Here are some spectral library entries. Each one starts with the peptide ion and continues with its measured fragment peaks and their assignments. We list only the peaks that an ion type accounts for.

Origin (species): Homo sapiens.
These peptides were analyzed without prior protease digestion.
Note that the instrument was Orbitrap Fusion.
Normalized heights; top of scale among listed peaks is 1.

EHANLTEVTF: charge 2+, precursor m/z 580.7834
110.0713,0.15 imm(H)
120.0807,0.74 imm(F)
166.0866,1.00 y1
249.0981,0.25 b2-H2O
249.1235,0.10 y2-H2O
267.1091,0.26 b2
267.1342,0.72 y2
338.1460,0.17 b3
434.1786,0.33 b4-H2O
452.1894,0.25 b4
537.2784,0.12 a5
547.2635,0.22 b5-H2O
565.2735,0.40 b5
648.3105,0.33 b6-H2O
666.3208,0.22 b6
777.3536,0.47 b7-H2O
795.3641,0.77 b7
894.4323,0.20 b8
ID confidence: firm, 99%

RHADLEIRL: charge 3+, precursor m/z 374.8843
110.0712,0.10 imm(H)
183.1061,0.04 b3 2+
209.1039,0.03 int HA
215.1395,0.09 int LE-CO
243.1343,0.05 int LE
266.1728,0.34 a2
270.1931,0.03 y2-H2O
271.1769,0.17 y2-NH3
277.1413,0.16 b2-NH3
288.2035,0.44 y2
294.1678,0.74 b2
313.2094,0.06 y5-H2O 2+
324.1307,0.03 int HAD
337.2100,0.06 a3
358.1613,0.03 int DLE
365.2051,0.09 b3
384.2608,0.02 y3-NH3
399.2356,0.15 int EIR
401.2877,0.42 y3
463.2059,0.07 b4-NH3
480.2321,1.00 b4
512.3197,0.12 y4-H2O
530.3303,0.46 y4
593.3162,0.04 b5
643.4147,0.19 y5
722.3604,0.03 b6
758.4416,0.09 y6
ID confidence: firm, 99%